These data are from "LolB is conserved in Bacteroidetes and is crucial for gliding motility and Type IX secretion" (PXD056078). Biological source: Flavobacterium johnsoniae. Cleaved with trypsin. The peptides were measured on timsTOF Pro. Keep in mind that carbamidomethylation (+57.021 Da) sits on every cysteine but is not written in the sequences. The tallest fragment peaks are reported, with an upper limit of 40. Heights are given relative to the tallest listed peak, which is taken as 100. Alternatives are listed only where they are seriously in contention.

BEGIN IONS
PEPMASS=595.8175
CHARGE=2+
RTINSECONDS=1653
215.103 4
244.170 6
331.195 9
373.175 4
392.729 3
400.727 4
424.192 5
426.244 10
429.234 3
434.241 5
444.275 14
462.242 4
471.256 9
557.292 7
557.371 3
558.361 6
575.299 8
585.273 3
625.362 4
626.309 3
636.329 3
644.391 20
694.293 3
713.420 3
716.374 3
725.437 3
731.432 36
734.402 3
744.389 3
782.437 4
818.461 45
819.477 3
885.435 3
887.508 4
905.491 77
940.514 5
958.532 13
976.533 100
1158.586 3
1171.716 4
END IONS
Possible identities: {"DVASSSSILSPK": "99%"}
PTMs: none; Monoisotopic mass: 1189.6190 Da; Mass error: +1.2 ppm; Explained intensity: 75%; Backbone bonds with an ion: 9 of 11; Protein match: Hypothetical lipoprotein (Fjoh_1435, A5FK08); Protein positions: 266-277; Organism: Flavobacterium johnsoniae; Precursor neutral mass: 1189.620 Da; Residues the ladder does not order: D1-V2, P11-K12
Interpreted peaks: [(215.103, "b_2"), (244.170, "y_2"), (331.195, "y_3"), (373.175, "b_4"), (400.727, "y_8-H2O 2+"), (444.275, "y_4"), (557.371, "y_5"), (644.391, "y_6"), (713.420, "y_7-H2O"), (731.432, "y_7"), (818.461, "y_8"), (905.491, "y_9"), (958.532, "y_10-H2O"), (976.533, "y_10")]